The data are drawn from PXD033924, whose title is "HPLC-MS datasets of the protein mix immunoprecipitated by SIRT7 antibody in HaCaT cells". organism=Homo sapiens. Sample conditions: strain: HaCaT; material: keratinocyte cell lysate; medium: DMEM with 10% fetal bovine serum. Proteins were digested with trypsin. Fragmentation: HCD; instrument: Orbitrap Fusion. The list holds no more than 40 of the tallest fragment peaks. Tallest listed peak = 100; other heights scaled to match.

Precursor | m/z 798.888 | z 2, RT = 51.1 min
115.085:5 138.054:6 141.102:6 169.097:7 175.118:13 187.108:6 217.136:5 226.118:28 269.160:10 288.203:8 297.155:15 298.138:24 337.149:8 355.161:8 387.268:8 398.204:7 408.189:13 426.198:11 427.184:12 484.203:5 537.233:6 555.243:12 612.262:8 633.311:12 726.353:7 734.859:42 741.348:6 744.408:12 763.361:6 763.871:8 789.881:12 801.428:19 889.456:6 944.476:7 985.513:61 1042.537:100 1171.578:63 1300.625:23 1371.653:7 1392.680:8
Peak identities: 175.118 is y1, 288.203 is y2, 387.268 is y3, 744.408 is y6, 801.428 is y7, 985.513 is y9, 1042.537 is y10, 1171.578 is y11, 1300.625 is y12, 1371.653 is y13, 734.859 is y14^2+, 763.361 is y15^2+, 226.118 is b3, 297.155 is b4, 426.198 is b5, 555.243 is b6, 612.262 is b7, 726.353 is y14-NH3^2+, 408.189 is b5-H2O, 537.233 is b6-H2O, 269.160 is a4, 398.204 is a5, 789.881 is precursor-H2O^2+, 141.102 is int PA-CO, 169.097 is int PA, 298.138 is int PAE, 355.161 is int GPAE, 427.184 is int PAEE, 484.203 is int PAEEG
Top hit: AGPAEEGPSGPMEVLR
Probability: 0.99
Monoisotopic mass: 1595.7614 Da
Matched intensity: 87%
Cleavages seen: 12 of 15
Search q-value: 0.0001
From protein: Protein FAM83H (FAM83H, Q6ZRV2)
Location: 948-963